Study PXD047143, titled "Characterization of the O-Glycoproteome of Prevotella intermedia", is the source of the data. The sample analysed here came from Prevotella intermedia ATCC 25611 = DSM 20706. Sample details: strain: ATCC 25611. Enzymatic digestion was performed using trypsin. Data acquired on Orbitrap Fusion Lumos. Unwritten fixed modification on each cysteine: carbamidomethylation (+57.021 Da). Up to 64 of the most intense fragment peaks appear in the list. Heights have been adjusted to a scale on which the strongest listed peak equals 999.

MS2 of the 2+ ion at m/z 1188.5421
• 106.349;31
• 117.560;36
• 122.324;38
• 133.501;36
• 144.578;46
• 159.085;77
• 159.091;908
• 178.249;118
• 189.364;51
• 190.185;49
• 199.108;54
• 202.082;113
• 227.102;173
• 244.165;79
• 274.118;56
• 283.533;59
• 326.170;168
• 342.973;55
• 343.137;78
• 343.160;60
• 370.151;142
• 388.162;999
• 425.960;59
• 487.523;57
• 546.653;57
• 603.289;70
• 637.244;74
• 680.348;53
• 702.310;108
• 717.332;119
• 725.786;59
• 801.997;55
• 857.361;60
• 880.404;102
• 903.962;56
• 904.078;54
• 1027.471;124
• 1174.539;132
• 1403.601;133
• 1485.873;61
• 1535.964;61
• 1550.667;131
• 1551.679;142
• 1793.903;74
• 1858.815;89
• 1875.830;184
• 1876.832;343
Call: NSWLPEVFNDFFYNNNMPK
P(correct): 0.99
PTMs: none; Molecular formula: C111H150N26O31S; Calculated mass: 2375.0681 Da; Mass error: +0.6 ppm; Share of listed intensity explained: 76%; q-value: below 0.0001; Neutral mass: 2375.070 Da; Order not shown by the fragments: N1-S2, P5-V7, N9-D10, N15-M17, P18-K19
Ions assigned:
- y2, 244.165
- y5, 603.289
- y6, 717.332
- y7, 880.404
- y8, 1027.471
- y9, 1174.539
- y11, 1403.601
- y11^2+, 702.310
- y12, 1550.667
- y15, 1875.830
- b2, 202.082
- b3, 388.162
- y15-NH3, 1858.815
- b3-H2O, 370.151
- PE-CO internal, 199.108
- PE internal, 227.102
- SW internal, 274.118
- PEV internal, 326.170
- NNN internal, 343.137
- imm(W), 159.091
- y12 isotope, 1551.679
- y15 isotope, 1876.832